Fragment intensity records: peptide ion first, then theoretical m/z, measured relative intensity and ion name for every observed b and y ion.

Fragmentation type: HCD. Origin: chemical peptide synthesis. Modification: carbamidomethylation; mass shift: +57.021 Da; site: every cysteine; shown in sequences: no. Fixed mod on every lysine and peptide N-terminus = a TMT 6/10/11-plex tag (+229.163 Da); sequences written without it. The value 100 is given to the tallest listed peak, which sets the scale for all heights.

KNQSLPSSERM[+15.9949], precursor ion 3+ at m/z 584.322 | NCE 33
166.053 40 y_1
294.218 10 b_1++
351.239 10 b_2++
415.268 20 b_3++
458.784 60 b_4++
515.326 100 b_5++
607.369 10 b_7++
650.885 20 b_8++
715.406 50 b_9++
722.314 40 y_6

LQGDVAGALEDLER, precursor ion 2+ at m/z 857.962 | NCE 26
175.119 50 y_1
343.254 50 b_1
417.246 100 y_3
643.361 100 b_4
1072.563 50 y_10
1298.679 50 b_11

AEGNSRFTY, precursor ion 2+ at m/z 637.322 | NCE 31
182.081 22 y_1
283.129 38 y_2
301.207 36 b_1
422.727 100 b_6++
430.197 4 y_3
430.250 46 b_2
487.271 14 b_3
496.262 22 b_7++
546.785 56 b_8++
586.298 5 y_4
601.314 51 b_4
673.330 10 y_5
688.346 27 b_5
787.373 5 y_6
844.395 59 y_7
973.437 38 y_8

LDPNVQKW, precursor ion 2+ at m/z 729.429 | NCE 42
205.097 1 y_1
343.254 20 b_1
458.281 100 b_2
555.334 1 b_3
562.355 22 y_2
627.385 2 b_7++
669.377 23 b_4
690.414 16 y_3
768.445 13 b_5
789.482 8 y_4
896.504 9 b_6
903.525 4 y_5
1000.578 37 y_6
1115.605 6 y_7

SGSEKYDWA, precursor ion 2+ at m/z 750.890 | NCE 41
276.134 3 y_2
317.202 30 b_1
374.224 15 b_2
461.256 20 b_3
474.282 16 b_5++
555.813 8 b_6++
590.298 38 b_4
613.327 100 b_7++
706.367 2 b_8++
911.482 6 y_5
1040.525 2 y_6
1127.557 1 y_7
1184.578 3 y_8
1225.646 2 b_7

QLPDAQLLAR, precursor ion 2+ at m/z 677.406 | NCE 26
175.119 17 y_1
246.156 2 y_2
358.229 34 b_1
471.313 45 b_2
472.324 4 y_4
498.795 3 y_9++
671.420 100 y_6
683.393 91 b_4
882.488 10 b_6
883.500 59 y_8
995.572 10 b_7
996.584 31 y_9
1108.656 7 b_8
1179.693 14 b_9

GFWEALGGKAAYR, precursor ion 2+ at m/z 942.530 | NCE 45
175.119 47 y_1
287.192 100 b_1
338.182 10 y_2
409.219 10 y_3
434.260 69 b_2
480.257 10 y_4
620.339 27 b_3
702.906 4 b_9++
749.382 51 b_4
820.419 27 b_5
837.514 2 y_5
894.536 5 y_6
933.503 8 b_6
951.557 10 y_7
990.525 3 b_7
1135.678 10 y_9
1264.721 4 y_10